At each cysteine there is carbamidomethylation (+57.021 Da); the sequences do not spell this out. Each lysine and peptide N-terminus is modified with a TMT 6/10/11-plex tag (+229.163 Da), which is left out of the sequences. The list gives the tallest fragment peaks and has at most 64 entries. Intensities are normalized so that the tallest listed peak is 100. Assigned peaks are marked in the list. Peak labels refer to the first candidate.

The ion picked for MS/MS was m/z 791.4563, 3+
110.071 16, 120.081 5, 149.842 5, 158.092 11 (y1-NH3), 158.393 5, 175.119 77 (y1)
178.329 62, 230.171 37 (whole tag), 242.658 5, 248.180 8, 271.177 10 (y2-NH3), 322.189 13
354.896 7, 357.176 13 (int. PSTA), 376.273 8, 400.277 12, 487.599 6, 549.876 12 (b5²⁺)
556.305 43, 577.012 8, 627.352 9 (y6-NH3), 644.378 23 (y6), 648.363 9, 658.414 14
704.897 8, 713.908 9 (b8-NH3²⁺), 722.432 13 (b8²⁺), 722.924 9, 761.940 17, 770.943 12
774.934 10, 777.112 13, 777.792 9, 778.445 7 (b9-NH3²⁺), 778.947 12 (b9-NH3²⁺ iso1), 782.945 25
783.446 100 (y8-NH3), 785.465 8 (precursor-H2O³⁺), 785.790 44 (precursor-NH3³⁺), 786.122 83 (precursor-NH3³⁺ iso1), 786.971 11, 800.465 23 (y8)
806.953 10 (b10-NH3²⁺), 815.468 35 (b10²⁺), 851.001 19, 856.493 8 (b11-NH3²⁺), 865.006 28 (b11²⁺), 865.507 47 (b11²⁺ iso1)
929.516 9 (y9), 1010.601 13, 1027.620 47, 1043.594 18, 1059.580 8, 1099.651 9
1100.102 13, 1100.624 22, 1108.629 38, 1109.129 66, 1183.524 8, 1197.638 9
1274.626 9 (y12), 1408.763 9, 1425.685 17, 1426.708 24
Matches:
* KIRLESEEEGVPSTAIR (90%)
Modified residues: only the fixed ones; Calculated mass: 2371.3477 Da; Cleavages seen: 6 of 16; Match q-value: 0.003; Protein match: Cyclin-dependent kinase 1 (CDK1, P06493); Organism: Homo sapiens; Order not shown by the fragments: K1-E5, S6-E8, P12-I16

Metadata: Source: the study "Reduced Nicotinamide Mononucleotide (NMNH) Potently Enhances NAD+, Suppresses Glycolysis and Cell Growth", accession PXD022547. Species: Homo sapiens. Sample conditions: material: cultured cells. The peptides result from digestion with trypsin. For these measurements the instrument was Orbitrap Fusion Lumos and fragmentation was done by HCD.